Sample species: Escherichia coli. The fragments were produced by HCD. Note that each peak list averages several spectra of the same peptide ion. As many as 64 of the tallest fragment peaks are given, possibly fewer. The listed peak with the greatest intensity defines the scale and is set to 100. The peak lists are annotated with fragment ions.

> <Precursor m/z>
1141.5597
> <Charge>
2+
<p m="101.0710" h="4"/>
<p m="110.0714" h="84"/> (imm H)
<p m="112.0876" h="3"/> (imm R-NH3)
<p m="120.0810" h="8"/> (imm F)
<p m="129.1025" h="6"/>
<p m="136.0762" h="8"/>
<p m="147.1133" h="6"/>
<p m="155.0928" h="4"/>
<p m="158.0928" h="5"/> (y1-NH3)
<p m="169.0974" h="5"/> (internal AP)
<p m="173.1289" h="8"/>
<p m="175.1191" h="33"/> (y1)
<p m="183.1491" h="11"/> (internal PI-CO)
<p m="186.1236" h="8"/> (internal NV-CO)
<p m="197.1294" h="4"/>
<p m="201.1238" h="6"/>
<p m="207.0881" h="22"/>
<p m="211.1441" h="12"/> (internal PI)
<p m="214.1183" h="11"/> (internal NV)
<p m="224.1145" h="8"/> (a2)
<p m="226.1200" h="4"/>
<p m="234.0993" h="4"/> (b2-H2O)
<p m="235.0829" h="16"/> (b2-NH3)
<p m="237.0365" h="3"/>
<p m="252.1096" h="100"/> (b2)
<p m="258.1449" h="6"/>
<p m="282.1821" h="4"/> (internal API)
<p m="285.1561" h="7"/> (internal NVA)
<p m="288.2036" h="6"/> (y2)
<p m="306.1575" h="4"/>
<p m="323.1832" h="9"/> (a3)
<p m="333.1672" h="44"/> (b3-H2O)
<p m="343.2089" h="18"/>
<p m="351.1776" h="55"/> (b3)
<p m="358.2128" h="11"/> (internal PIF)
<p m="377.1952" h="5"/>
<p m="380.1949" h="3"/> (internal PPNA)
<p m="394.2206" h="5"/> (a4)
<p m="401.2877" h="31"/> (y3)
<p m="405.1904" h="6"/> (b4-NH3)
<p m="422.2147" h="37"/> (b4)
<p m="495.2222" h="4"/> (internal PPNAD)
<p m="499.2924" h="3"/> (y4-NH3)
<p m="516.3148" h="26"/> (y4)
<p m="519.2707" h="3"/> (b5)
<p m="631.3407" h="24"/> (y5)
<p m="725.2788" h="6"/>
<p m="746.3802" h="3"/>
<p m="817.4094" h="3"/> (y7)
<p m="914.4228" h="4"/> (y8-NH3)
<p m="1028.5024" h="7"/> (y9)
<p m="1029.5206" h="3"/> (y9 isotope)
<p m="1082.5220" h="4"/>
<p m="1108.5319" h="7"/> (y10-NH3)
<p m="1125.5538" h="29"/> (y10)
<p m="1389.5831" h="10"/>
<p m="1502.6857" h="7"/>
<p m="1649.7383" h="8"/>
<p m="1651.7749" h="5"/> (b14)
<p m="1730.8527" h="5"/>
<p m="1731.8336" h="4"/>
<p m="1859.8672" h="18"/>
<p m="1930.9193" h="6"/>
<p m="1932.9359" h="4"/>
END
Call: HNVAPIFIC(hex)PPNADDDLLR
Estimated confidence: very strong
Next best: nothing close
Share of listed intensity explained: 78% | Backbone bonds with an ion: 12 of 18 | Protein: Tryptophan synthase alpha chain (trpA, P0A877) | Location: 146-164 | Organism: Escherichia coli | Residues whose order the peaks leave open: H1-N2, I6-C9, P11-N12, A13-D14